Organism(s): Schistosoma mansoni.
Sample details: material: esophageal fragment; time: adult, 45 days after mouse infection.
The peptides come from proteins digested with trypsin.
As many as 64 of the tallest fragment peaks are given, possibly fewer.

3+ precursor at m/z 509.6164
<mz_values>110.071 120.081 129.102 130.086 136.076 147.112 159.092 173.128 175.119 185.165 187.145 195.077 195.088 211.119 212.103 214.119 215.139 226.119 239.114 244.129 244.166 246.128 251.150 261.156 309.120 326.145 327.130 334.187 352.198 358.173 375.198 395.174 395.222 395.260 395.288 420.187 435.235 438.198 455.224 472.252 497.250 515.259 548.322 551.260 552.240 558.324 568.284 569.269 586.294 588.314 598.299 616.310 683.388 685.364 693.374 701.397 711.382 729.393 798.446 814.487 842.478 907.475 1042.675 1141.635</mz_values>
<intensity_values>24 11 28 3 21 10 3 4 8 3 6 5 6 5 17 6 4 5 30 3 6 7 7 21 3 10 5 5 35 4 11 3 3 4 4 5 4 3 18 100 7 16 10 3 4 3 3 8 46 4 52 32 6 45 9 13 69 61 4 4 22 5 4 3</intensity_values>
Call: THLYTLIVNPNNK
Posterior probability: 99%
Competing matches: none close
Formula: C69H111N19O20 | Explained intensity: 84% | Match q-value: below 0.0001
Fragment ions: 110.071 is immonium H | 129.102 is y(1)-H2O | 130.086 is y(1)-NH3 | 136.076 is immonium Y | 147.112 is y(1) | 187.145 is internal-TL-CO | 211.119 is a(2) | 212.103 is internal-NP | 214.119 is internal-VN | 215.139 is internal-TL | 239.114 is b(2) | 244.129 is y(2)-NH3 | 251.150 is internal-HL | 261.156 is y(2) | 326.145 is internal-NPN | 334.187 is b(3)-H2O | 352.198 is b(3) | 358.173 is y(3)-NH3 | 375.198 is y(3) | 455.224 is y(4)-NH3 | 472.252 is y(4) | 497.250 is b(4)-H2O | 515.259 is b(4) | 569.269 is y(5)-NH3 | 586.294 is y(5) | 588.314 is a(5) | 598.299 is b(5)-H2O | 616.310 is b(5) | 685.364 is y(6) | 701.397 is a(6) | 711.382 is b(6)-H2O | 729.393 is b(6) | 798.446 is y(7) | 814.487 is a(7) | 842.478 is b(7)